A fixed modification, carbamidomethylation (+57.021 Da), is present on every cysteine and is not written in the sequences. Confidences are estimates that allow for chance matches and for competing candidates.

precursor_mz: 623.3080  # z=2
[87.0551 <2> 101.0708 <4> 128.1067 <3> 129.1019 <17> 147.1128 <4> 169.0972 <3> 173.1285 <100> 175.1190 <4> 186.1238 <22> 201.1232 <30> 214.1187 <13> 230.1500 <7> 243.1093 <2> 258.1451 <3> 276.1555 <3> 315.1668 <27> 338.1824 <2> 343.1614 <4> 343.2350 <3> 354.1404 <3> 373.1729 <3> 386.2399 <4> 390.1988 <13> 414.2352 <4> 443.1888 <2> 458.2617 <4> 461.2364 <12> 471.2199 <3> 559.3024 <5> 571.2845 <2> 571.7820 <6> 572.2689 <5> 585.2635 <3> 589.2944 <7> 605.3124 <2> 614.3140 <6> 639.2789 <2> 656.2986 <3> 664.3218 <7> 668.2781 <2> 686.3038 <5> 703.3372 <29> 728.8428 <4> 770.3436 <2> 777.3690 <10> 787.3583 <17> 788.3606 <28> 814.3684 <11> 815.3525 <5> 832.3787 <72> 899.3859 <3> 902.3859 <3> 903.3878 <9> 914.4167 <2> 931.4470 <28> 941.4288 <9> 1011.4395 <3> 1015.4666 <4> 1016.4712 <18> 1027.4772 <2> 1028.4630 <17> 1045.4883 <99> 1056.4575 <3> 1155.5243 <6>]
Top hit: TVNVENQANEK
Assignment confidence: 99%
Alternative assignments: -
Elemental formula: C50H84N16O21
Error: +1.4 ppm
Explained intensity: 75%
Bonds covered: 9 of 10
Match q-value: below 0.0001
Protein: Transmembrane protein (TGME49_258462, S8F3Y2)
Taxon: Toxoplasma gondii
Ion assignments:
87.0551 imm N
101.0708 imm Q
129.1019 y1-H2O
147.1128 y1
173.1285 a2
186.1238 VN-CO internal
201.1232 b2
214.1187 VN internal
243.1093 NQ internal
258.1451 y2-H2O
276.1555 y2
315.1668 b3
343.1614 NVE internal
373.1729 y3-NH3
386.2399 a4
390.1988 y3
414.2352 b4
443.1888 ENQA internal
461.2364 y4
471.2199 VENQ internal
571.2845 y5-H2O
572.2689 y5-NH3
589.2944 y5
686.3038 y6-NH3
703.3372 y6
814.3684 y7-H2O
815.3525 y7-NH3
832.3787 y7
914.4167 y8-NH3
931.4470 y8
1027.4772 y9-H2O
1028.4630 y9-NH3
1045.4883 y9

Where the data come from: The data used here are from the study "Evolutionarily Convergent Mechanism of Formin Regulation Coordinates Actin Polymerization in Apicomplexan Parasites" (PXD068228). Sample: Toxoplasma gondii ME49. Conditions of this sample: strain: ME49; extract: in-gel tryptic digest. Digested with trypsin. MS used: Orbitrap Eclipse.